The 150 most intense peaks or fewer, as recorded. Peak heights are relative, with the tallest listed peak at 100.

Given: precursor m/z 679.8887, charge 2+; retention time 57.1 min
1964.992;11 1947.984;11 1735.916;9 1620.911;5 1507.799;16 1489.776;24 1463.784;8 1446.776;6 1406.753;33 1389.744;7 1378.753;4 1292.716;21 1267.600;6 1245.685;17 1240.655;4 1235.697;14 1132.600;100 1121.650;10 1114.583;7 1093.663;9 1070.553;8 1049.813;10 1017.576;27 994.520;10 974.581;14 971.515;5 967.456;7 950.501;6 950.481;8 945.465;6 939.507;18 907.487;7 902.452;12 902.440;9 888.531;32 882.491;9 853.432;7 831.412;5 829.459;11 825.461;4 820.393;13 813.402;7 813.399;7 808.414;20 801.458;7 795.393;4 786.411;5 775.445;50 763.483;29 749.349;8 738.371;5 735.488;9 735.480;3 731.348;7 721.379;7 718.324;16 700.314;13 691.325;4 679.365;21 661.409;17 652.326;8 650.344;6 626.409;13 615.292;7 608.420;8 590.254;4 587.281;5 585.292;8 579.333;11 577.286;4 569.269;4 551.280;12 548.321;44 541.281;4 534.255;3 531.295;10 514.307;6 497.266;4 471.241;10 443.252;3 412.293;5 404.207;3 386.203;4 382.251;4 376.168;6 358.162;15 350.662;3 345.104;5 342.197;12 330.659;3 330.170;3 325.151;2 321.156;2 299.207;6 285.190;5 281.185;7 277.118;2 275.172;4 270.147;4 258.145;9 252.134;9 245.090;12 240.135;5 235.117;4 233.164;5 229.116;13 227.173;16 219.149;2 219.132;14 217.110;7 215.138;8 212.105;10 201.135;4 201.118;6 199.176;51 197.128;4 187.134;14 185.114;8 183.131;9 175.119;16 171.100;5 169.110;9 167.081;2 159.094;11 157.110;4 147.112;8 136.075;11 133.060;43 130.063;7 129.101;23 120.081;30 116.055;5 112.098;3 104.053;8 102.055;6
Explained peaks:
  175.119 y1
  548.321 y4
  661.409 y5
  775.445 y6
  888.531 y7
  1017.576 y8
  1132.600 y9
  1245.685 y10
  227.173 b2
  342.197 b3
  471.241 b4
  157.110 y1-H2O
  321.156 y2-NH3
  531.295 y4-NH3
  1114.583 y9-H2O
  443.252 a4
  358.162 internal LDE
  102.055 immonium E
  136.075 immonium Y
Rank 1: ILDELNLPLYR (very high, 99%)
Modified residues: none
Molecular formula: C63H103N15O18
Monoisotopic mass: 1357.7606 Da
Mass error: +1.7 ppm
Backbone bonds with an ion: 8 of 10
Residues whose order the peaks leave open: P8-Y10

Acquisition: The proteins had been digested by trypsin.